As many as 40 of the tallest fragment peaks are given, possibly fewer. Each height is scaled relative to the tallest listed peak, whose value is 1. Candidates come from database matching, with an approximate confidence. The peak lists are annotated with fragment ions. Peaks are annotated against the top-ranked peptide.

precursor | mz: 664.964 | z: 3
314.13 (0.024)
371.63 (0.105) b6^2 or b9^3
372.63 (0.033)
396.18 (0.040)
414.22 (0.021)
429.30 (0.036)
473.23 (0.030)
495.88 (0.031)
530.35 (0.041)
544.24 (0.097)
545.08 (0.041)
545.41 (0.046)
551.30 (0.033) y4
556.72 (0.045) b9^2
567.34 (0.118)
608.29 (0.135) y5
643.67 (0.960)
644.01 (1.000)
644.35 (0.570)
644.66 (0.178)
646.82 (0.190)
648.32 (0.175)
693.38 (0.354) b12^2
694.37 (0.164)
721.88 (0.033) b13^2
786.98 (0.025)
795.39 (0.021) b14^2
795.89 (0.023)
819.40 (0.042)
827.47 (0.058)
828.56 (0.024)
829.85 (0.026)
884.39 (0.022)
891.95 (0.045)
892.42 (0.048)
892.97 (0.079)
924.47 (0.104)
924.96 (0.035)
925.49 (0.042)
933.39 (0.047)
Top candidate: ARENRDNQQSADGM[+15.9949]QEK
Est. probability: 0.90
Not ruled out: none close
PTMs: oxidation on M14 | Formula: C75H125N29O33S | Monoisotopic mass: 1991.8715 Da | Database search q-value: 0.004 | Order taken from the database: A1-Q9, S10-D12, Q15-K17

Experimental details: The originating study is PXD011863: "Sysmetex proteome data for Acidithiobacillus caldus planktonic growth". Biological source: Acidithiobacillus caldus. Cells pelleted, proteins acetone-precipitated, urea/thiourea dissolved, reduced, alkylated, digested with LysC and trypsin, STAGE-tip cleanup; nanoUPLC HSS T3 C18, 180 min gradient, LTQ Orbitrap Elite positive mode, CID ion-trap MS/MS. Recorded for this sample: material: planktonic cells. Protease for the digest: trypsin. Which instrument? LTQ Orbitrap Elite. Fragment masses are of low resolution, good to about 0.5 m/z.